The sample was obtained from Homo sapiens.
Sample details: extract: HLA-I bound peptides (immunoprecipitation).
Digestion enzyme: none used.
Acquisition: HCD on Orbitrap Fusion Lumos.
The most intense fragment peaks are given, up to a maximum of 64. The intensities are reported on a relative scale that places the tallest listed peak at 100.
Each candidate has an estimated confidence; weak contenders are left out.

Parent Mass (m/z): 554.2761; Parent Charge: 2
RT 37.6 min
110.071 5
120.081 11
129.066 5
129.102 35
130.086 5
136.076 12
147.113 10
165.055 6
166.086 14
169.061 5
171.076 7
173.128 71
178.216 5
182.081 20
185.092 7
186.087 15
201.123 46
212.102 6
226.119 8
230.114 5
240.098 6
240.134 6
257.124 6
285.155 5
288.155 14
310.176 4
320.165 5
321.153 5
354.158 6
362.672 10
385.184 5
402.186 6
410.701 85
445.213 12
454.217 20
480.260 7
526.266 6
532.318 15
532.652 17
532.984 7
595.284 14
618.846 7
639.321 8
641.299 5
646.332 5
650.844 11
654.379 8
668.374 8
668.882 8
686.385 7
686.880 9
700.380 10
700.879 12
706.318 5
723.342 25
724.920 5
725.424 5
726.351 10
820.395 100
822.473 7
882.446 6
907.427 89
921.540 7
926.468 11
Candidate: SLSPQDRAAY
Confidence in the match: confident, 99%
Monoisotopic mass: 1106.5356 Da
Precursor error: +1.8 ppm
Explained intensity: 61%
Bonds covered: 6 of 9
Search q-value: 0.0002
Protein: Nucleolar transcription factor 1 (UBTF, P17480)
Position in protein: 636-645
Precursor neutral mass: 1106.538 Da
Residues the ladder does not order: S1-L2, R7-A9
Fragment matches:
- Y immonium, 136.076
- a2+, 173.128
- y1+, 182.081
- int. SP, 185.092
- b2+, 201.123
- int. PQ, 226.119
- b3+, 288.155
- y7-NH3++, 402.186
- y7++, 410.701
- y8-H2O++, 445.213
- y8++, 454.217
- y4+, 480.260
- y5+, 595.284
- int. PQDRAA, 639.321
- y6-NH3+, 706.318
- y6+, 723.342
- y7+, 820.395
- y8+, 907.427
- b9+, 926.468